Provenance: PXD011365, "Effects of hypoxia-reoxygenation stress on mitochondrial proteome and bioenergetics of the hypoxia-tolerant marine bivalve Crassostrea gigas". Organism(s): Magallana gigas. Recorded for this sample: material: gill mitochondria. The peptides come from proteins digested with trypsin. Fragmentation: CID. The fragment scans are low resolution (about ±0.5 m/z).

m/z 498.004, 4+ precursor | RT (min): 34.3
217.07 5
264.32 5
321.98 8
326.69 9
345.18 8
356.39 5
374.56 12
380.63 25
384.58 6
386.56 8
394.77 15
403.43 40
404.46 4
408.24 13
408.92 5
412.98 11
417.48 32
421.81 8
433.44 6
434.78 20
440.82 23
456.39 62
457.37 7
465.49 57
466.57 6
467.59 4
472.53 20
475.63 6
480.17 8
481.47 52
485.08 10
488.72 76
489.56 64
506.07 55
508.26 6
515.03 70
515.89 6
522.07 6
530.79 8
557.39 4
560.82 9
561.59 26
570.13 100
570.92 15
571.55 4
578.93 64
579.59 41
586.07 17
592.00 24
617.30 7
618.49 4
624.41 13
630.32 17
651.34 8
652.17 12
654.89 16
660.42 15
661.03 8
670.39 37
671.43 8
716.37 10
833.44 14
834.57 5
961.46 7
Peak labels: 264.32: y4++, 421.81: y7++ +ISD, 465.49: y8++ +S, 515.03: y9++ +V, 578.93: y10++ +Q, 660.42: y11++ +Y, 440.82: y11+++, 592.00: y15+++, 630.32: y16+++ +D, 217.07: b2 +TD, 345.18: b3 +K, 557.39: b5 +PD, 670.39: b6 +L, 833.44: b7 +Y, 417.48: b7++, 961.46: b8 +Q, 481.47: b8++, 530.79: b9++ +V, 671.43: b6 isotope, 834.57: b7 isotope
Rank 1: TDKPDLYQVSISDDHKK
Assignment confidence: 0.99
Lower-ranked matches: none close
Theoretical neutral mass: 1987.9851 Da; Share of listed intensity explained: 36%; Bonds covered: 10 of 16; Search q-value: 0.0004; Precursor neutral mass: 1987.987 Da; Stretches of unproven order: P4-D5, I11-D13, D14-K17